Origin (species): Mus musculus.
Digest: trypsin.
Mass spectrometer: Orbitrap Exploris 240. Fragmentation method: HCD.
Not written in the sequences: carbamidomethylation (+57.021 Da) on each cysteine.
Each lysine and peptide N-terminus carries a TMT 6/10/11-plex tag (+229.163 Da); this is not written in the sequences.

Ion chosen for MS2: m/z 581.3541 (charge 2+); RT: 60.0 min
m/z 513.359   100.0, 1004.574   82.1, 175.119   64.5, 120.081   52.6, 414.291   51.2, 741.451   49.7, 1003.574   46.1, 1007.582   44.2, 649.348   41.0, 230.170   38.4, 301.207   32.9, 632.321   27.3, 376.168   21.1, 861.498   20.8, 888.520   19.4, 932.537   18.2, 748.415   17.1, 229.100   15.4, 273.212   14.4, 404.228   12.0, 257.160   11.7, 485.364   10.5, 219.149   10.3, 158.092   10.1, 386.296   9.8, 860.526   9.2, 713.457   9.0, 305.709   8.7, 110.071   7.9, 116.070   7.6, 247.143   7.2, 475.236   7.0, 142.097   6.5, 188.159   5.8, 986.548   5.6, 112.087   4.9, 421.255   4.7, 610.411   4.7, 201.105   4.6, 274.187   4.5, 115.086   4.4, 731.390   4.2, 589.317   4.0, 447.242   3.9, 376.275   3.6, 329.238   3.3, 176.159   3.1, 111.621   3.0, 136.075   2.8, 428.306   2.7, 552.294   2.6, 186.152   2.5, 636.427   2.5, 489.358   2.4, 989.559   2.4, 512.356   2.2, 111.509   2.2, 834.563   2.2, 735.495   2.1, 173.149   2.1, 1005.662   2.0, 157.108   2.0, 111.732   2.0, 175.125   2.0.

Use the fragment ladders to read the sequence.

Precursor at m/z 581.3541 and 2+, hence neutral mass 1160.694 Da.

With water plus a proton (19.018) as the starting point, the y ladder from the C-terminus reads:
y1 175.119: +156.101 = R
y2 274.187: +99.068 = V
y3 421.255: +147.068 = F
y4 552.294: +131.039 = M
y5 649.348: +97.054 = P
y6 748.415: +99.067 = V
y7 861.498: +113.083 = L/I
Step from the last y ion to MH+: 300.20 = A with the terminal +229.16

b series, N-terminal residue first, counted from a proton (1.007):
b1 301.207: +300.200 = A with the terminal +229.16
b2 414.291: +113.084 = L/I
b3 513.359: +99.068 = V
b4 610.411: +97.052 = P
b5 741.451: +131.040 = M
b6 888.520: +147.069 = F
From: last b ion; to: whole peptide (MH+ - H2O); difference: 255.17 = a gap consistent with R + V

So the match is ALVPMFVR, and its mass works out to 1160.694 Da. The masses do not tell L from I, so that choice is not read from the ladders.

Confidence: 0.99
Peaks accounted for: immonium R-NH3 = 112.087 | immonium F = 120.081 | y1-H2O = 157.108 | y1-NH3 = 158.092 | y1 = 175.119 | internal PM-CO = 201.105 | internal FV-CO = 219.149 | internal PM = 229.100 | intact tag = 230.170 | internal FV = 247.143 | y2-NH3 = 257.160 | a1 = 273.212 | y2 = 274.187 | b1 = 301.207 | internal PMF = 376.168 | a2 = 386.296 | y3-NH3 = 404.228 | b2 = 414.291 | y3 = 421.255 | internal VPMF = 475.236 | a3 = 485.364 | b3 = 513.359 | y4 = 552.294 | b4 = 610.411 | y5-NH3 = 632.321 | y5 = 649.348 | a5 = 713.457 | y6-NH3 = 731.390 | b5 = 741.451 | y6 = 748.415 | a6 = 860.526 | y7 = 861.498 | b6 = 888.520